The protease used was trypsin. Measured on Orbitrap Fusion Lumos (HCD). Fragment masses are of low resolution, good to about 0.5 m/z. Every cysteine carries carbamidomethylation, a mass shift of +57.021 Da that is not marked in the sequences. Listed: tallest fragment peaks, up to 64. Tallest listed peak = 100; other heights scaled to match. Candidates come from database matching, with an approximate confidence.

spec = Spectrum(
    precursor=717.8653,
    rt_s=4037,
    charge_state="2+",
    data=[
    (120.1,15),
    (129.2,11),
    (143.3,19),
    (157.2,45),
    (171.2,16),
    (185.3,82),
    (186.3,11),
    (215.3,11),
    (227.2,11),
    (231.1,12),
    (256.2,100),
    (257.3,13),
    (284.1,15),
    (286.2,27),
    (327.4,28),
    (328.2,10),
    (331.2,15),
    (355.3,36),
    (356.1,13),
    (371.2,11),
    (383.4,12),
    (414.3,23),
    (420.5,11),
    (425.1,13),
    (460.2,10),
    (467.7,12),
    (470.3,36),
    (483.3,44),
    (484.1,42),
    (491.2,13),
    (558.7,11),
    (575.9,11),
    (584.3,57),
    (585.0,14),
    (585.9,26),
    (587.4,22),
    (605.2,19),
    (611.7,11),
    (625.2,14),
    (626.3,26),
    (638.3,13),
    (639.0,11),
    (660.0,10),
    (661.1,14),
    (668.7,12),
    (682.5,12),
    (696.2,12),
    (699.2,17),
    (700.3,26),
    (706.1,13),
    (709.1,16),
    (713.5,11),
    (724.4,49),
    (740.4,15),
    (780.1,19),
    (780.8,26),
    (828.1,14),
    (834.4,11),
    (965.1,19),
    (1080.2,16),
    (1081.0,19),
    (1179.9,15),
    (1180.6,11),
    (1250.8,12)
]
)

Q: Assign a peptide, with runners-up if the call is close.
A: ALAVDPTEFACLK
Match probability: 0.99
Could also be: none in contention

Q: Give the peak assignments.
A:
b3: 256.2
b2: 185.3
a2: 157.2
y8++: 483.3
b4: 355.3
b5: 470.3
a4: 327.4
p-H2O++: 709.1
F immonium: 120.1
y5: 638.3
y4: 491.2
y12++: 682.5
y11: 1250.8
y1-H2O: 129.2
y3: 420.5